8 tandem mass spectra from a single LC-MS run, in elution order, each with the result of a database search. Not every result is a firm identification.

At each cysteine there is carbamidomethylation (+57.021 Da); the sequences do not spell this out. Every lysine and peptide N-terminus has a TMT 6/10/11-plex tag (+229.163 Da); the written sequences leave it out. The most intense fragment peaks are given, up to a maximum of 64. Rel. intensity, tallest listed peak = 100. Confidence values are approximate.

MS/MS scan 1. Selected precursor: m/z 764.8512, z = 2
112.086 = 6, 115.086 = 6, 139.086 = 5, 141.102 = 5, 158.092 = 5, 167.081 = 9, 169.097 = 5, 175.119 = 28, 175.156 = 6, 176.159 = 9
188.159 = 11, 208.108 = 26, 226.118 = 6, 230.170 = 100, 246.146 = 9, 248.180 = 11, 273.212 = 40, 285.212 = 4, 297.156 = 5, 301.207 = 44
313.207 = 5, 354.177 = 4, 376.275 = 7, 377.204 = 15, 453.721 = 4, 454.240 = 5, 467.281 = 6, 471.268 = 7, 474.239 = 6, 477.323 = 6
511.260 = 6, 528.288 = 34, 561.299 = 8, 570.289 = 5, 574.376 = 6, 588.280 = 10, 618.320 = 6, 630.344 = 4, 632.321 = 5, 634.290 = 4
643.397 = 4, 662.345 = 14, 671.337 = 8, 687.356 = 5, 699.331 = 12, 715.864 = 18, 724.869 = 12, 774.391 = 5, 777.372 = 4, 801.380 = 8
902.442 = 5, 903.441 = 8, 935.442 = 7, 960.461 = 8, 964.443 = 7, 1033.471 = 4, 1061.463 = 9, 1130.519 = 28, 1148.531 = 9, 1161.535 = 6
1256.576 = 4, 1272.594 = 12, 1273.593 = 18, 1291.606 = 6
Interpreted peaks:
* 175.119 = y1 +R
* 471.268 = y4 +PAQ
* 528.288 = y5 +G
* 801.380 = y8 +GSE
* 964.443 = y9 +Y
* 301.207 = b1 +A
* 158.092 = y1-NH3
* 454.240 = y4-NH3
* 511.260 = y5-NH3
* 1033.471 = y10-H3PO4
* 1130.519 = y11-H3PO4
* 467.281 = b3-H3PO4
* 630.344 = b4-H3PO4
* 774.391 = b6-H3PO4
* 903.441 = b7-H3PO4
* 960.461 = b8-H3PO4
* 273.212 = a1
* 715.864 = precursor-H3PO4 2+
* 226.118 = internal GPA
* 297.156 = internal PAQ
* 354.177 = internal GPAQ
* 112.086 = imm. R-NH3
* 230.170 = cleaved tag
Top candidate: APS(+79.97)YGSEGPAQR
Conf.: very strong
Mass error: -2.8 ppm
Observed mass: 1527.688 Da

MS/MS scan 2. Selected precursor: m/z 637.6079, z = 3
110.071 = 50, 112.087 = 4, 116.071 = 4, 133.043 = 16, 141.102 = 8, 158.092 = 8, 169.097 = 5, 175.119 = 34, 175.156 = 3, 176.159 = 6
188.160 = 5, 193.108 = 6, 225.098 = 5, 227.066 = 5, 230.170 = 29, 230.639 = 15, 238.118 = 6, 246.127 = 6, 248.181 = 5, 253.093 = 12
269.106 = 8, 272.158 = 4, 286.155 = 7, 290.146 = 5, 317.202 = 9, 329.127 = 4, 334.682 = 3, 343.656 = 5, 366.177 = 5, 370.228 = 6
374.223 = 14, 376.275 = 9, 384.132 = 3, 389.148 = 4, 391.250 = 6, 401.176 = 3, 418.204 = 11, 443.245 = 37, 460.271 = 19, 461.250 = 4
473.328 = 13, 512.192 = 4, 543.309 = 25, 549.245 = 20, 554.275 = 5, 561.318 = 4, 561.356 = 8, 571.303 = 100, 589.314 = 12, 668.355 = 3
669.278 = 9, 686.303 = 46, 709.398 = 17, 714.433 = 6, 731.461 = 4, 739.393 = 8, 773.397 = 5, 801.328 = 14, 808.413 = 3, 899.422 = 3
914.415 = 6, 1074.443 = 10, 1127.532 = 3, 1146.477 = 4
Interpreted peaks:
* 175.119 = y1 +R
* 290.146 = y2 +D
* 418.204 = y3 +Q
* 549.245 = y4 +M
* 686.303 = y5 +H
* 343.656 = y5 2+
* 801.328 = y6 +D
* 914.415 = y7 +L
* 1074.443 = y8 +C
* 317.202 = b1 +S
* 374.223 = b2 +G
* 669.278 = b4 +S(+79.97)Q
* 158.092 = y1-NH3
* 443.245 = b3-H3PO4
* 571.303 = b4-H3PO4
* 668.355 = b5-H3PO4
* 739.393 = b6-H3PO4
* 899.422 = b7-H3PO4
* 1127.532 = b9-H3PO4
* 141.102 = internal PA-CO
* 169.097 = internal PA
* 225.098 = internal DH-CO
* 253.093 = internal DH
* 269.106 = internal HM
* 329.127 = internal PAC
* 366.177 = internal LDH
* 384.132 = internal DHM
* 389.148 = internal CLD
* 512.192 = internal DHMQ
* 110.071 = imm. H
* 112.087 = imm. R-NH3
* 133.043 = imm. C(cam)
* 230.170 = cleaved tag
Top candidate: SGS(+79.97)QPACLDHMQDR
Conf.: very strong
Mass error: +0.2 ppm
Observed mass: 1909.802 Da

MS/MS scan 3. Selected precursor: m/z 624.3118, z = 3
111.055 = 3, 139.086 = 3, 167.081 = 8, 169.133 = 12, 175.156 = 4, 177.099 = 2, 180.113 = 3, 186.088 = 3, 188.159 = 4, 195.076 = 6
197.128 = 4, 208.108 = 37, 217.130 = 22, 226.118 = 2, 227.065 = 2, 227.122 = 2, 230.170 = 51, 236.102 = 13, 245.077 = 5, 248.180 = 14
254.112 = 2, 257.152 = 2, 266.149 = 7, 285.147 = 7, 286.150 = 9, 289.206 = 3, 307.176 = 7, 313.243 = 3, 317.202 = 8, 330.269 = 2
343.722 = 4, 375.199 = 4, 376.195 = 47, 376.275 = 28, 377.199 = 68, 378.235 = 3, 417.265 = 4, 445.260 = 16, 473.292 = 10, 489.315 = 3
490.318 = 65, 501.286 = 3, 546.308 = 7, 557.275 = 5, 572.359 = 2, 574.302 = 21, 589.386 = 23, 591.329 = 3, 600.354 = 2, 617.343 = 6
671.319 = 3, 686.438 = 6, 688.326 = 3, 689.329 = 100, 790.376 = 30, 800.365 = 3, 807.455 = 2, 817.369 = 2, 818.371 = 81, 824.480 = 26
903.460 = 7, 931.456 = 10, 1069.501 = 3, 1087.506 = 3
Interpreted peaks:
* 376.275 = y1 +K
* 490.318 = y2 +N
* 589.386 = y3 +V
* 686.438 = y4 +P
* 343.722 = y4 2+
* 317.202 = b1 +S
* 445.260 = b2 +Q
* 574.302 = b3 +E
* 689.329 = b4 +D
* 818.371 = b5 +E
* 931.456 = b6 +I
* 473.292 = y2-NH3
* 572.359 = y3-NH3
* 378.235 = y5-H3PO4 2+
* 557.275 = b3-NH3
* 671.319 = b4-H2O
* 800.365 = b5-H2O
* 1087.506 = b8-H3PO4
* 289.206 = a1
* 417.265 = a2
* 546.308 = a3
* 790.376 = a5
* 903.460 = a6
* 169.133 = internal PV-CO
* 197.128 = internal PV
* 227.065 = internal ED-H2O
* 245.077 = internal ED
* 230.170 = cleaved tag
Top candidate: SQEDEISS(+79.97)PVNK
Conf.: strong
Runners-up: SQEDEIS(+79.97)SPVNK (very weak)
Too few site-determining ions to place the modification firmly.
Mass error: +0.5 ppm
Observed mass: 1869.914 Da

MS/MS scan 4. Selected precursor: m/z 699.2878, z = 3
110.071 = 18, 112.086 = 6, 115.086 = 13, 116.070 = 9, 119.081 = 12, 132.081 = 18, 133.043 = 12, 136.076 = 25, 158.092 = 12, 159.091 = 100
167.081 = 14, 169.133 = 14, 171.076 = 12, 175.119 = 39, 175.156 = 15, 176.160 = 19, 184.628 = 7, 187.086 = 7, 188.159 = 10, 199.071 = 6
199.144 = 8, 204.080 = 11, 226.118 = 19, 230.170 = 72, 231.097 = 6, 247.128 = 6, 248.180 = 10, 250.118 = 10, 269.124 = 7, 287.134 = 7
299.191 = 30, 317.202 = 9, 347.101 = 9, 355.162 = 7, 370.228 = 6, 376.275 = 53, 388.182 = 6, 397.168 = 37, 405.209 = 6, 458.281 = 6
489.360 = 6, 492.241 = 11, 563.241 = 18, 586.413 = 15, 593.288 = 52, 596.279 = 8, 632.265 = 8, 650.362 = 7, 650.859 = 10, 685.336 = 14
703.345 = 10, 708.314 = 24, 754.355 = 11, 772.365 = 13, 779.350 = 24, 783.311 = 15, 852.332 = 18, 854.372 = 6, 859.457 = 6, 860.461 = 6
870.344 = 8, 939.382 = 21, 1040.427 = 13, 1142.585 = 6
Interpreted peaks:
* 175.119 = y1 +R
* 405.209 = y3 +TE
* 492.241 = y4 +S
* 593.288 = y5 +T
* 708.314 = y6 +D
* 779.350 = y7 +A
* 939.382 = y8 +C
* 1040.427 = y9 +T
* 397.168 = b1 +S(+79.97)
* 783.311 = b5
* 870.344 = b6 +S
* 158.092 = y1-NH3
* 287.134 = y2-NH3
* 388.182 = y3-NH3
* 563.241 = b3-H2O
* 685.336 = b5-H3PO4
* 772.365 = b6-H3PO4
* 852.332 = b6-H2O
* 231.097 = internal TE
* 347.101 = internal CAD
* 112.086 = imm. R-NH3
* 133.043 = imm. C(cam)
* 159.091 = imm. W
* 230.170 = cleaved tag
Top candidate: S(+79.97)PSSDSWTCADTSTER
Conf.: strong
Runners-up: SPS(+79.97)SDSWTCADTSTER (very weak)
Too few site-determining ions to place the modification firmly.
Mass error: +0.5 ppm
Observed mass: 2094.842 Da

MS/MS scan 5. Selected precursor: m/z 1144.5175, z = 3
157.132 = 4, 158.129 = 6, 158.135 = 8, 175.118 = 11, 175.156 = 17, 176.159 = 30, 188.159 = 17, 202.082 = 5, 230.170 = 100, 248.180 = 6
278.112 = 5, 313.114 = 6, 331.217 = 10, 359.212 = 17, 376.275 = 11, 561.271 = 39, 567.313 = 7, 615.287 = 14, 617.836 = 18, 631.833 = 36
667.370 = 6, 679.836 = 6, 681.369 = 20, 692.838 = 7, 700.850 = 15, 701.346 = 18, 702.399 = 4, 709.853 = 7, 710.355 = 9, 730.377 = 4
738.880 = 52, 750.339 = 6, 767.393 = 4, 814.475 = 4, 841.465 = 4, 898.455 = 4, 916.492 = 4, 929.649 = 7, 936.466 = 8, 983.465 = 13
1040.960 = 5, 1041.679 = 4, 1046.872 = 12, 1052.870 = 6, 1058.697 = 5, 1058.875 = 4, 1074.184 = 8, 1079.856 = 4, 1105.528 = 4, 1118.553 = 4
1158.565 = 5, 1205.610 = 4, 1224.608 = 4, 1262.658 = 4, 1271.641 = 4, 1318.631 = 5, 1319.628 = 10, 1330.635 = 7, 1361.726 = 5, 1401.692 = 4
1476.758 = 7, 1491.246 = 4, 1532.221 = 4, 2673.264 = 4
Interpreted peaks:
* 359.212 = b1 +E
* 561.271 = b3 +SD
* 567.313 = b6 2+ +TKN
* 1262.658 = b7 +E
* 631.833 = b7 2+
* 1361.726 = b8 +V
* 681.369 = b8 2+
* 202.082 = y2-H3PO4
* 331.217 = a1
* 702.399 = internal TKNE
* 767.393 = internal IKS(+79.97)E
* 230.170 = cleaved tag
Top candidate: ESDTKNEVNGTSEDIKS(+79.97)EGDTQS(+79.97)N
Conf.: very weak
Runners-up: ESDTKNEVNGTS(+79.97)EDIKSEGDTQS(+79.97)N (very weak); ESDTKNEVNGTSEDIKSEGDT(+79.97)QS(+79.97)N (very weak); ESDTKNEVNGT(+79.97)SEDIKSEGDTQS(+79.97)N (very weak)
Too few site-determining ions to place the modification firmly.
Observed mass: 3430.531 Da

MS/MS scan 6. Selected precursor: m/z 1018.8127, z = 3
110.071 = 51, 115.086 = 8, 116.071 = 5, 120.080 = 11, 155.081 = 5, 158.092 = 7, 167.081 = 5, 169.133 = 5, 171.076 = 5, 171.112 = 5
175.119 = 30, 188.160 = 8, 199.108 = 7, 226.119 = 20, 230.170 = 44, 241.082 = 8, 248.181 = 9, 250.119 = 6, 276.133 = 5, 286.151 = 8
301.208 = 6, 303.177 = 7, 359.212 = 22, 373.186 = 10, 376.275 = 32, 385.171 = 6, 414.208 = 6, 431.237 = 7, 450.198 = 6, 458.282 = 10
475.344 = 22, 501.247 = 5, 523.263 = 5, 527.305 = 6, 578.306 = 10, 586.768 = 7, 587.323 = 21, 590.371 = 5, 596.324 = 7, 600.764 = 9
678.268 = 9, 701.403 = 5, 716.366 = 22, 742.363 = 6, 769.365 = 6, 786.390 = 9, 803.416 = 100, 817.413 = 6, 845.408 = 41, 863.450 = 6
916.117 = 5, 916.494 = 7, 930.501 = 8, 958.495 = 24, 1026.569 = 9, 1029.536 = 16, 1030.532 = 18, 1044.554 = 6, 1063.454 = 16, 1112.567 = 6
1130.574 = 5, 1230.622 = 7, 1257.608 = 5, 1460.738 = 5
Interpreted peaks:
* 175.119 = y1 +R
* 303.177 = y2 +Q
* 431.237 = y3 +Q
* 578.306 = y4 +F
* 803.416 = y6 +PQ
* 916.494 = y7 +I
* 1044.554 = y8 +Q
* 1230.622 = y10 +GE
* 359.212 = b1 +E
* 458.282 = b2 +V
* 587.323 = b3 +E
* 716.366 = b4 +E
* 845.408 = b5 +E
* 958.495 = b6 +L
* 1029.536 = b7 +A
* 1130.574 = b8 +T
* 158.092 = y1-NH3
* 286.151 = y2-NH3
* 414.208 = y3-NH3
* 786.390 = y6-NH3
* 1112.567 = b8-H2O
* 817.413 = a5
* 930.501 = a6
* 171.112 = internal PT-CO
* 199.108 = internal PT
* 226.119 = internal PQ
* 276.133 = internal QF
* 373.186 = internal PQF
* 385.171 = internal PTGE
* 501.247 = internal PQFQ
* 120.080 = imm. F
* 230.170 = cleaved tag
* 1030.532 = b7 isotope
Top candidate: EVEEELATSGGQS(+79.97)PTGEQIPQFQQR
Conf.: moderate
Runners-up: EVEEELATSGGQSPT(+79.97)GEQIPQFQQR (very weak); EVEEELATS(+79.97)GGQSPTGEQIPQFQQR (very weak)
Too few site-determining ions to place the modification firmly.
Observed mass: 3053.416 Da

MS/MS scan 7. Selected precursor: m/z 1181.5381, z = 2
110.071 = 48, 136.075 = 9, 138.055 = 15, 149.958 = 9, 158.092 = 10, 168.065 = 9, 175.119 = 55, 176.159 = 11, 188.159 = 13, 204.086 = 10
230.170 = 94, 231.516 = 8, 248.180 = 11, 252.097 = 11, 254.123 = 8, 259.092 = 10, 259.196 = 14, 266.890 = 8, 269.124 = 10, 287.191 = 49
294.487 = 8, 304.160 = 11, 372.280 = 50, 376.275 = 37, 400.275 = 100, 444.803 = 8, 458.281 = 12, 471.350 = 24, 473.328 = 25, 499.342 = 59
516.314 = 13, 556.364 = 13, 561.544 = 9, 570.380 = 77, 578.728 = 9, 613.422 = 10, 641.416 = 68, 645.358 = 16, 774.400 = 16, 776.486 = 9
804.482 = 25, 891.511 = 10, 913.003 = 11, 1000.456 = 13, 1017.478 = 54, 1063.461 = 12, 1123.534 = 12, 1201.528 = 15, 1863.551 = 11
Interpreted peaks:
* 175.119 = y1 +R
* 304.160 = y2 +E
* 516.314 = y4 +LV
* 645.358 = y5 +E
* 774.400 = y6 +E
* 1017.478 = y8 +NE
* 287.191 = b1 +G
* 400.275 = b2 +L
* 499.342 = b3 +V
* 570.380 = b4 +A
* 641.416 = b5 +A
* 804.482 = b6 +Y
* 891.511 = b7 +S
* 158.092 = y1-NH3
* 1000.456 = y8-NH3
* 1201.528 = y10-H3PO4
* 259.196 = a1
* 372.280 = a2
* 471.350 = a3
* 613.422 = a5
* 776.486 = a6
* 259.092 = internal EE
* 136.075 = imm. Y
* 230.170 = cleaved tag
Top candidate: GLVAAYSGDS(+79.97)DNEEELVER
Conf.: very strong
Mass error: +1.7 ppm
Observed mass: 2361.062 Da

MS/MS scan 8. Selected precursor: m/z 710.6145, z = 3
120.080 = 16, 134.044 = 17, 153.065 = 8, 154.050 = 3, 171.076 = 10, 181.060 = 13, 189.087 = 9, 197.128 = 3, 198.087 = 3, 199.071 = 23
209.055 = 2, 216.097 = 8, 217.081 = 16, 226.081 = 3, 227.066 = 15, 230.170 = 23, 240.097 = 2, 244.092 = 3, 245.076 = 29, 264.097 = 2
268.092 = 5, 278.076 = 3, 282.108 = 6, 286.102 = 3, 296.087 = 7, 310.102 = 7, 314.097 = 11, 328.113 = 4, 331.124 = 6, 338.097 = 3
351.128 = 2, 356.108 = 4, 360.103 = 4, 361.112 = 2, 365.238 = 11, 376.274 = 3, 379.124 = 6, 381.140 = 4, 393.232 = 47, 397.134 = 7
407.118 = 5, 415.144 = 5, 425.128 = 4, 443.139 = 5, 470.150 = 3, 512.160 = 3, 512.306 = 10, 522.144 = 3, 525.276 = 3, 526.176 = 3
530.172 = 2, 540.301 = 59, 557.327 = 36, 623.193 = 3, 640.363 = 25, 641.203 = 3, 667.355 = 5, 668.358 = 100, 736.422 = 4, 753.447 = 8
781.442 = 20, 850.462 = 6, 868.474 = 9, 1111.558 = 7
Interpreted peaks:
* 134.044 = y1 +D
* 393.232 = b1 +Y
* 540.301 = b2 +F
* 668.358 = b3 +Q
* 781.442 = b4 +I
* 868.474 = b5 +S
* 1111.558 = b7 +QD
* 245.076 = y2-H2O
* 850.462 = b5-H2O
* 365.238 = a1
* 512.306 = a2
* 640.363 = a3
* 753.447 = a4
* 189.087 = internal ES-CO
* 198.087 = internal SQ-H2O
* 199.071 = internal ES-H2O
* 216.097 = internal SQ
* 217.081 = internal ES
* 244.092 = internal QD
* 331.124 = internal SQD
* 360.103 = internal DED
* 120.080 = imm. F
* 230.170 = cleaved tag
Top candidate: YFQISQDEDES(+79.97)ESED
Conf.: weak
Runners-up: YFQISQDEDESES(+79.97)ED (very weak)
Too few site-determining ions to place the modification firmly.
Observed mass: 2128.822 Da

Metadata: Sampled organism(s): Homo sapiens. Experimental condition: strain: KKU-213; material: biliary tract cancer cells; extract: IMAC phosphopeptide enrichment. Digested with trypsin. Tandem mass spectra were obtained on Q Exactive.